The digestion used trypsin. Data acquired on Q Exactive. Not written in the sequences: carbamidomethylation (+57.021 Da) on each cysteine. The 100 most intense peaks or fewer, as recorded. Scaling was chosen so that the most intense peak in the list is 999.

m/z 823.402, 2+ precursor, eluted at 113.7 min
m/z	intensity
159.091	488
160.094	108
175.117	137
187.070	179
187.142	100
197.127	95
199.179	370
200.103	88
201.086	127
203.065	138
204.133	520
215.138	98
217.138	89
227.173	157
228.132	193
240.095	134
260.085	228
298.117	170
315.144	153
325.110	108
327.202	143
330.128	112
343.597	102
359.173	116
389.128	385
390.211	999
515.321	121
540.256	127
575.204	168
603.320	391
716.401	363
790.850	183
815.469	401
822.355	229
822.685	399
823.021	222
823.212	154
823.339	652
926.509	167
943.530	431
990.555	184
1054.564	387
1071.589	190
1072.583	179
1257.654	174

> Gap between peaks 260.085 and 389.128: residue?
Delta = 129.043; match: glutamate (E) (residue mass 129.043).

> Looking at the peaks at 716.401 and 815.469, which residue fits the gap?
The distance between the peaks is 99.068, which fits the residue mass of valine (V), 99.068.

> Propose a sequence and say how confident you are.
  SDGEWQQVLNVWGK: 0.99

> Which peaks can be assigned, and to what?
y3 at 390.211, y2 at 204.133, Imm-W at 159.091, y8 at 943.530, y7 at 815.469, y5 at 603.320, y9-NH3 at 1054.564, b4 at 389.128, y6 at 716.401, b3 at 260.085, internal QV at 228.132, y9 at 1071.589, y9 13C at 1072.583, internal GE at 187.070, y10 at 1257.654, b5 at 575.204, y8-NH3 at 926.509, internal WQ at 315.144, internal VLN at 327.202, b2 at 203.065, Imm-W 13C at 160.094

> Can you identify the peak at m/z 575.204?
The identity of the m/z 575.204 peak is b5: the first 5 residues (SDGEW), charge 1+.

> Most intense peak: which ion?
The identity of the m/z 390.211 peak is y3: the last 3 residues (WGK), charge 1+.

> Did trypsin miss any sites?
Zero.